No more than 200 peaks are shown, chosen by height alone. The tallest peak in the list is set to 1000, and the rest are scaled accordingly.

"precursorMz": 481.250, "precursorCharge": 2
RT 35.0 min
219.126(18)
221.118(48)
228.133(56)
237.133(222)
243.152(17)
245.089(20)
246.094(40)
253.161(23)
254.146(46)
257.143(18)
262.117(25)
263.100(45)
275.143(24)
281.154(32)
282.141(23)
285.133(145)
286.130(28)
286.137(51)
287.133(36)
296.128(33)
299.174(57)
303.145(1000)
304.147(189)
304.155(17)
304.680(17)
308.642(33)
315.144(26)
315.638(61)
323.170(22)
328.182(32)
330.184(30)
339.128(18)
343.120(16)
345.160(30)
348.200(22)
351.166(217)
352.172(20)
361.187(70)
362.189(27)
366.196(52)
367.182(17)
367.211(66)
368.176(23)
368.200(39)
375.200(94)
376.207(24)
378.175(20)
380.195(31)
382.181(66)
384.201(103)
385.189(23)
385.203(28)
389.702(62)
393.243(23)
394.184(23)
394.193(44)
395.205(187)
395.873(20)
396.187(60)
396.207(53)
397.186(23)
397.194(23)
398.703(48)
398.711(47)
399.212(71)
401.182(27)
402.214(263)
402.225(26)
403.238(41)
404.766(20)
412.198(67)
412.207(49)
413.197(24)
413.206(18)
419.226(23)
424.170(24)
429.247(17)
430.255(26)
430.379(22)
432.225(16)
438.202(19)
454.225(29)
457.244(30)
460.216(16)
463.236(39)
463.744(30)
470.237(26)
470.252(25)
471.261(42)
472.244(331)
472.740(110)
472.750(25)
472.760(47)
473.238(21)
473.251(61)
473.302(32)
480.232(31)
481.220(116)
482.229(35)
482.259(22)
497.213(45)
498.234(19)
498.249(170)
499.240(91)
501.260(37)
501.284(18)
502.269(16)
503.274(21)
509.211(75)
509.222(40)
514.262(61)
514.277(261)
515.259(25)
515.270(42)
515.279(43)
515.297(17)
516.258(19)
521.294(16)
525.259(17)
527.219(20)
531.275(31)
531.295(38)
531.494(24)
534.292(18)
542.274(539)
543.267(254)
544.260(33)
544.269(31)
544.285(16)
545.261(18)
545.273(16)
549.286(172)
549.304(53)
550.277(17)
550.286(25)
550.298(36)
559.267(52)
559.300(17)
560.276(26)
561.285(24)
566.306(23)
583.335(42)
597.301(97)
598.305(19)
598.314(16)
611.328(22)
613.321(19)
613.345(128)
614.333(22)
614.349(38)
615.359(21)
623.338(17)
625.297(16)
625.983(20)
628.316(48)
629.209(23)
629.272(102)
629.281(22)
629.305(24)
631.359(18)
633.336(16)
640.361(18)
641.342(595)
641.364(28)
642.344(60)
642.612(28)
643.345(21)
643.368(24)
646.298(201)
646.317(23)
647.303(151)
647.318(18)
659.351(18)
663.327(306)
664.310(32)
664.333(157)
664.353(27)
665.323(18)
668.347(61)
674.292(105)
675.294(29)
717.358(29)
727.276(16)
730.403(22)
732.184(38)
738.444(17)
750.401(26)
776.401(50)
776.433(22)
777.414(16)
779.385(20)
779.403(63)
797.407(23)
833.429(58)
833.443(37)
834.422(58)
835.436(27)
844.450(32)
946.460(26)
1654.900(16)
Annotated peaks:
| m/z | ion |
|---|---|
| 303.15 | y2 +HF |
| 402.21 | y3 +V |
| 549.29 | y4 +F |
| 275.14 | y4 2+ |
| 663.33 | y5 +N |
| 776.40 | y6 +L |
| 833.43 | y7 +G |
| 299.17 | b3 +QGL |
| 659.35 | b6 +NFV |
| 398.71 | b7 2+ +H |
| 285.13 | y2-H2O |
| 384.20 | y3-H2O |
| 531.28 | y4-H2O |
| 646.30 | y5-NH3 |
| 380.20 | y6-NH3 2+ |
| 282.14 | b3-NH3 |
| 395.21 | b4-H2O |
| 396.19 | b4-NH3 |
| 542.27 | b5-H2O |
| 543.27 | b5-NH3 |
| 641.34 | b6-H2O |
| 779.39 | b7-NH3 |
| 389.70 | b7-H2O 2+ |
| 631.36 | a6 |
| 472.24 | prec-H2O 2+ |
| 228.13 | int. LN |
| 237.13 | int. VH |
| 262.12 | int. NF |
| 361.19 | int. NFV |
| 375.20 | int. LNF |
| 432.23 | int. GLNF |
| 498.25 | int. NFVH |
| 286.14 | y2-H2O iso1 |
| 304.15 | y2 iso1 |
| 362.19 | int. NFV iso1 |
| 376.21 | int. LNF iso1 |
| 385.20 | y3-H2O iso1 |
| 396.21 | b4-H2O iso1 |
| 397.19 | b4-NH3 iso1 |
| 472.75 | prec-H2O 2+ iso1 |
| 544.27 | b5-NH3 iso1 |
| 545.27 | b5-NH3 iso2 |
| 550.29 | y4 iso1 |
| 642.34 | b6-H2O iso1 |
| 643.35 | b6-H2O iso2 |
| 647.30 | y5-NH3 iso1 |
| 664.33 | y5 iso1 |
Suggested sequence: QGLNFVHF
Confidence: firm
Other candidates: n/a
Elemental formula: C46H64N12O11; Monoisotopic mass: 960.4818 Da; Bonds covered: 7 of 7; Source protein: Deoxyribonuclease-2-beta (Dnase2b, Q9QY48); Protein positions: 226-233; Protein's organism: Mus musculus; Stretches of unproven order: none

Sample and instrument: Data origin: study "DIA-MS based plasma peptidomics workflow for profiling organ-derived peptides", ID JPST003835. Species: Mus musculus. The sample: material: plasma; extract: endogenous peptide extract. The spectra come from peptides that were not subjected to protease digestion. Run on timsTOF HT.